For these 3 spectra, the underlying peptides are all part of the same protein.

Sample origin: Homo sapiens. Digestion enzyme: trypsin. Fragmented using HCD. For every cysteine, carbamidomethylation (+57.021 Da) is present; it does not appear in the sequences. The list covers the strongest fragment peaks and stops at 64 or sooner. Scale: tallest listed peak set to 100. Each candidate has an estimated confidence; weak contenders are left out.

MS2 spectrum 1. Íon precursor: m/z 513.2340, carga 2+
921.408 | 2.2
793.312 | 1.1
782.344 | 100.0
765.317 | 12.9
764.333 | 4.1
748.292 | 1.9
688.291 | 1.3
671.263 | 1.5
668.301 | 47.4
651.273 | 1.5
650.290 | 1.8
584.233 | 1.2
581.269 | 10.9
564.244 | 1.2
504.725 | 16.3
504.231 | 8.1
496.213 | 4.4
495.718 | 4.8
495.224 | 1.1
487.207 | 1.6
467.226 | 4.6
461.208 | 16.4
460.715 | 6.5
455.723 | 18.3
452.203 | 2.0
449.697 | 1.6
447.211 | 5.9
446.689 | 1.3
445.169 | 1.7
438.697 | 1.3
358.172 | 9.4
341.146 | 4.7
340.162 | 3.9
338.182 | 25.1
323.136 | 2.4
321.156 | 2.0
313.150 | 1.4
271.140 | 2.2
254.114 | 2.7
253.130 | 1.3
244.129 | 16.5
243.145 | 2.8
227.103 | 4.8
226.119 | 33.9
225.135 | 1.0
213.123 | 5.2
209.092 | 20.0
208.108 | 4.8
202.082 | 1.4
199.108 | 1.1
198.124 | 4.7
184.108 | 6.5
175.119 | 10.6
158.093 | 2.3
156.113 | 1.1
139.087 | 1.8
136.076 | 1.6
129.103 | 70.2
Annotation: 175.119 y1; 338.182 y2; 467.226 y3; 581.269 y4; 668.301 y5; 782.344 y6; 455.723 y7²⁺; 244.129 b2; 358.172 b3; 688.291 b6; 158.093 y1-NH3; 321.156 y2-NH3; 564.244 y4-NH3; 650.290 y5-H2O; 651.273 y5-NH3; 764.333 y6-H2O; 765.317 y6-NH3; 447.211 y7-NH3²⁺; 226.119 b2-H2O; 227.103 b2-NH3; 340.162 b3-H2O; 341.146 b3-NH3; 671.263 b6-NH3; 504.231 precursor-H2O²⁺; 504.725 precursor-NH3²⁺; 202.082 internal NS; 243.145 internal KN; 445.169 internal NSNE; 136.076 immonium Y
Best candidate: DKNSNEYR
Est. probability: 0.90

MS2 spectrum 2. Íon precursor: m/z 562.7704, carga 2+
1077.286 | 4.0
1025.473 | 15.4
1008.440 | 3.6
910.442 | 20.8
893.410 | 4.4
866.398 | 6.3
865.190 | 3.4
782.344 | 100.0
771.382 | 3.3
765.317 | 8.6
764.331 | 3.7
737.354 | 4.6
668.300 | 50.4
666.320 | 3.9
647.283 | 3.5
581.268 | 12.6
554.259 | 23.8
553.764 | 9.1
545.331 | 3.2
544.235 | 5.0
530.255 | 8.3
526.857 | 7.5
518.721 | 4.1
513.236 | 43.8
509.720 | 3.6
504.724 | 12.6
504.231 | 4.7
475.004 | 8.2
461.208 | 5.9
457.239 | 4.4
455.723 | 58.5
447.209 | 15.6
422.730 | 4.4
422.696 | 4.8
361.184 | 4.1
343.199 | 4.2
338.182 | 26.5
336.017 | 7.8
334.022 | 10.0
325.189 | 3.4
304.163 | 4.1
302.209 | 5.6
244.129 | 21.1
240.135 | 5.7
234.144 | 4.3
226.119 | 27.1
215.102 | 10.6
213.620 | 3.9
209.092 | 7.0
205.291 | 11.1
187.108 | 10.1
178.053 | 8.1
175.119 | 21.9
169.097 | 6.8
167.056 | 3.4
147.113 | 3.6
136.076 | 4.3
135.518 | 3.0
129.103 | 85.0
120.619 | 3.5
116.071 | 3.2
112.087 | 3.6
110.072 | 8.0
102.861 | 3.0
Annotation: 175.119 y1; 338.182 y2; 581.268 y4; 668.300 y5; 782.344 y6; 910.442 y7; 455.723 y7²⁺; 1025.473 y8; 513.236 y8²⁺; 215.102 b2; 343.199 b3; 457.239 b4; 764.331 y6-H2O; 765.317 y6-NH3; 893.410 y7-NH3; 447.209 y7-NH3²⁺; 1008.440 y8-NH3; 504.231 y8-H2O²⁺; 504.724 y8-NH3²⁺; 325.189 b3-H2O; 187.108 a2; 553.764 precursor-H2O²⁺; 554.259 precursor-NH3²⁺; 244.129 internal DK; 112.087 immonium R-NH3; 136.076 immonium Y
Best candidate: VDKNSNEYR
Est. probability: 0.99

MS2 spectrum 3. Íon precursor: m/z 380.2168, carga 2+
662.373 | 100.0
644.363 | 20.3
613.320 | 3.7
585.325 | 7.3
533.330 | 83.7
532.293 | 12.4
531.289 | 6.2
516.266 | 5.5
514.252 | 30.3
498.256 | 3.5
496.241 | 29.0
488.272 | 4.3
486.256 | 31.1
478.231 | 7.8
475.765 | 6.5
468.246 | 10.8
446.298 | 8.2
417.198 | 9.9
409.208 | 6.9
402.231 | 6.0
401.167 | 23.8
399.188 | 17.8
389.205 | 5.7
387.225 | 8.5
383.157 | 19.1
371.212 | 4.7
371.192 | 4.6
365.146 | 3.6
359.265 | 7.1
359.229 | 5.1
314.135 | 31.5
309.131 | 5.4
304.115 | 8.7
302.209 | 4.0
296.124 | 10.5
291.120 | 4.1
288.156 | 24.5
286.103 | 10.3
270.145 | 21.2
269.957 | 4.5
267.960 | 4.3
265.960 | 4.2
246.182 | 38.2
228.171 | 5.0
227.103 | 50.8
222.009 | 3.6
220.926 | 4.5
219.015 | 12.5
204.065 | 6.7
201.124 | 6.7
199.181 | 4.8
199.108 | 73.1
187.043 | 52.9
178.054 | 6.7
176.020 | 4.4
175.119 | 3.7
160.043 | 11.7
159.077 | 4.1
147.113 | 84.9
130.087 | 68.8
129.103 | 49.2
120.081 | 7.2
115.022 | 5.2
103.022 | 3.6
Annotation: 147.113 y1; 246.182 y2; 359.265 y3; 446.298 y4; 533.330 y5; 662.373 y6; 227.103 b2; 314.135 b3; 401.167 b4; 514.252 b5; 613.320 b6; 129.103 y1-H2O; 130.087 y1-NH3; 228.171 y2-H2O; 644.363 y6-H2O; 296.124 b3-H2O; 383.157 b4-H2O; 496.241 b5-H2O; 199.108 a2; 486.256 a5; 585.325 a6; 371.212 precursor-H2O²⁺; 201.124 internal SL; 270.145 internal SSL-H2O; 286.103 internal ESS-H2O; 288.156 internal SSL; 304.115 internal ESS; 387.225 internal SSLV; 417.198 internal ESSL
Best candidate: PESSLVK
Est. probability: 0.99

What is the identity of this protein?
CCAAT/enhancer-binding protein alpha (CEBPA, P49715).

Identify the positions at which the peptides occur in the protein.
VDKNSNEYR (278-286), DKNSNEYR (279-286), PESSLVK (346-352).

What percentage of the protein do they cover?
16 of 358 residues, which is 4%.